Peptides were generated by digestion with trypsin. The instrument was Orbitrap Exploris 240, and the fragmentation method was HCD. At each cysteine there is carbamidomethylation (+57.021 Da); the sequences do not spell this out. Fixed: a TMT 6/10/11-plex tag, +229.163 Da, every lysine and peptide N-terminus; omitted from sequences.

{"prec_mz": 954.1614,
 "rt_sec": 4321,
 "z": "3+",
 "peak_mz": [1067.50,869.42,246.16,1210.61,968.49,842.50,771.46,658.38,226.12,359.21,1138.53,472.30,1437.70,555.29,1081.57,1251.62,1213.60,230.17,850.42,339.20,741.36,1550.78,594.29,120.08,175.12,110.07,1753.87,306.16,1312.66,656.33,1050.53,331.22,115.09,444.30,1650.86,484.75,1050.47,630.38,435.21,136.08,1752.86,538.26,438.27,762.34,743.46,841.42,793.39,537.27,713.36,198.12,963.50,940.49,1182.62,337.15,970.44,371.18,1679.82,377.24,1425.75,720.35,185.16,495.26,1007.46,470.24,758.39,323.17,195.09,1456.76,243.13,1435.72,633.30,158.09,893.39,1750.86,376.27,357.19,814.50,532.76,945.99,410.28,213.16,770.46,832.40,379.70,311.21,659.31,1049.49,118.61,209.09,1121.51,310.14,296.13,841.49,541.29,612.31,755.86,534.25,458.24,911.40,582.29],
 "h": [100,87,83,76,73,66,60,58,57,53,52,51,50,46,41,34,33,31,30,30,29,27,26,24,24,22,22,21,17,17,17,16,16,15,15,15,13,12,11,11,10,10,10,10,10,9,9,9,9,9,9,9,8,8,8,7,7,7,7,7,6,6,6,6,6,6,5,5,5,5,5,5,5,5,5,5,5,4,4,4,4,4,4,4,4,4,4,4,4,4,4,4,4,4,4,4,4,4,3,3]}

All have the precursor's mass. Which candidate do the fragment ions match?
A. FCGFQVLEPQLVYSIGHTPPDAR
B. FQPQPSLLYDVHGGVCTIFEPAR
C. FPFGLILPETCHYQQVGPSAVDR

Select A (FCGFQVLEPQLVYSIGHTPPDAR).

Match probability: 99%
Peak assignments:
ion	m/z
y1+	175.12
y2+	246.16
y4+	458.24
y5+	555.29
y6+	656.33
y7+	793.39
y8+	850.42
y9+	963.50
y10+	1050.53
y11+	1213.60
y12+	1312.66
y13+	1425.75
y15+	1650.86
b1+	377.24
b2+	537.27
b3+	594.29
b4+	741.36
b5+	869.42
b6+	968.49
b7+	1081.57
b8+	1210.61
b10+	1435.72
y1-NH3+	158.09
y5-NH3+	538.26
y8-H2O+	832.40
a4+	713.36
a5+	841.42
a6+	940.49
a8+	1182.62
internal-VL-CO	185.16
internal-GH	195.09
internal-PQ-CO	198.12
internal-VL	213.16
internal-PQ	226.12
internal-LE	243.13
internal-GHT	296.13
internal-PPD	310.14
internal-PQL	339.20
internal-PQLV	438.27
immonium H	110.07
immonium F	120.08
immonium Y	136.08
intact tag	230.17